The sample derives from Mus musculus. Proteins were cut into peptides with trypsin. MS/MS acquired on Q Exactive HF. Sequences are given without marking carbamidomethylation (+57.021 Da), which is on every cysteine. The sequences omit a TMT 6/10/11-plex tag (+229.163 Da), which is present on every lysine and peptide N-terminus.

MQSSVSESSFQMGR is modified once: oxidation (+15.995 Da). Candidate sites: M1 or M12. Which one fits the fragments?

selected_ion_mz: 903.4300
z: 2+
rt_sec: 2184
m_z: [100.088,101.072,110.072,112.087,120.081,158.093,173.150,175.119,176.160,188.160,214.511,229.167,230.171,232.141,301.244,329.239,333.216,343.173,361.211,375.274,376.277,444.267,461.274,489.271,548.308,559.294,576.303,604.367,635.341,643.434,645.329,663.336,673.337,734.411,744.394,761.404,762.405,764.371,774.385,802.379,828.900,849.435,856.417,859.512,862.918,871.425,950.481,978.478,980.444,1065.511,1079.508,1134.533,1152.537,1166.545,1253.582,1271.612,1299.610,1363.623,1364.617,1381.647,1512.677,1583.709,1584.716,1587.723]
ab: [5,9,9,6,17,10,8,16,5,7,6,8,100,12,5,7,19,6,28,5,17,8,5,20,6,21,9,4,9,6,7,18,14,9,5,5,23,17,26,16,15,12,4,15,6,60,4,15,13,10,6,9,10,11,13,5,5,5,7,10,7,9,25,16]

The modification is placed on M12, which gives MQSSVSESSFQM[Oxidation]GR. The modification must be on M12, not on M1, to fit b1 at 361.211, b2 at 489.271 and b5 at 762.405.

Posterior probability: 99%
Assigned peaks: 175.119 (y1), 232.141 (y2), 361.211 (b1), 489.271 (b2), 576.303 (b3), 663.336 (b4), 762.405 (b5), 849.435 (b6), 978.478 (b7), 1065.511 (b8), 1152.537 (b9), 1299.610 (b10), 158.093 (y1-NH3), 764.371 (y7-CH4SO), 980.444 (y9-CH4SO), 1079.508 (y10-CH4SO), 1166.545 (y11-CH4SO), 1253.582 (y12-CH4SO), 645.329 (b4-H2O), 744.394 (b5-H2O), 1134.533 (b9-H2O), 333.216 (a1), 461.274 (a2), 548.308 (a3), 635.341 (a4), 734.411 (a5), 950.481 (a7), 1271.612 (a10), 871.425 (parent-CH4SO 2+), 101.072 (imm(Q)), 112.087 (imm(R-NH3)), 120.081 (imm(F)), 230.171 (cleaved tag)